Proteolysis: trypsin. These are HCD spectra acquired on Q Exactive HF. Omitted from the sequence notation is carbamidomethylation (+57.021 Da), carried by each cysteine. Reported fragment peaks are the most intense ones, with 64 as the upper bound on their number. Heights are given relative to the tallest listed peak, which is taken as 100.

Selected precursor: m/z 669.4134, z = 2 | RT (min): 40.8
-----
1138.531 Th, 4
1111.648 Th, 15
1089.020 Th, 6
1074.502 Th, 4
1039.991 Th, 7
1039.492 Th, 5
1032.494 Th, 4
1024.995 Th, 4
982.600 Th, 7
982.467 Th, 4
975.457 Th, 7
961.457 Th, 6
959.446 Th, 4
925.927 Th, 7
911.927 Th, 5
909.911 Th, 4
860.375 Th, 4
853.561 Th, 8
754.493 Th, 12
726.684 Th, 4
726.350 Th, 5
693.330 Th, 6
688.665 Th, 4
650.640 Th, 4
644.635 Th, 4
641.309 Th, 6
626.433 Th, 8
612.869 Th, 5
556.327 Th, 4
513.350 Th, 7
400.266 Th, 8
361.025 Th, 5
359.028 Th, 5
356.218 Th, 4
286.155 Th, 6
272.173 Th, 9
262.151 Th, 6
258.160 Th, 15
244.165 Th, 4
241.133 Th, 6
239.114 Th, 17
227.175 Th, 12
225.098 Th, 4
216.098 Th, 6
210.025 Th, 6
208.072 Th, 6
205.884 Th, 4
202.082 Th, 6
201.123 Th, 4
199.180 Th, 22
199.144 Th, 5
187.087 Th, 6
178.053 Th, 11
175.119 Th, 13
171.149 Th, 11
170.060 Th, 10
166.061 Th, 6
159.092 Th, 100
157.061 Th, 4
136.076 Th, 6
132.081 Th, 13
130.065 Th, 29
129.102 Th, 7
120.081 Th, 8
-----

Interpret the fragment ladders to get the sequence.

A precursor at m/z 669.4134 with charge 2+ means a neutral mass of 1336.812 Da.

From the C-terminus, the y series, with water plus one proton (19.018) as its origin:
y1 175.119: +156.101 = R
y2 272.173: +97.054 = P
y3 400.266: +128.093 = K
y4 513.350: +113.084 = L/I
y5 626.433: +113.083 = L/I
y6 754.493: +128.060 = Q
y7 853.561: +99.068 = V
y8 982.600: +129.039 = E
y9 1111.648: +129.048 = E
From the end of the y ladder to the whole peptide (MH+): 226.17 = tentatively L/I + L/I

b ladder from the N-terminus, baseline proton = 1.007:
b2 227.175: +226.168 = tentatively L/I + L/I
b3 356.218: +129.043 = E

Result: [226.168]EEVQLLKPR, incomplete where a mass is shown. Any L could be I.

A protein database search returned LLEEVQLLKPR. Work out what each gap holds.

226.168 = LL (calculated 226.168)
Its calculated mass is 1336.808 Da, and the precursor gives 1336.812.

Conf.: high, 99%
Peak identities: 175.119 is y1; 199.180 is a2; 227.175 is b2; 272.173 is y2; 356.218 is b3; 400.266 is y3; 513.350 is y4; 556.327 is y9(2+); 612.869 is y10(2+); 626.433 is y5; 754.493 is y6; 853.561 is y7; 982.600 is y8; 1111.648 is y9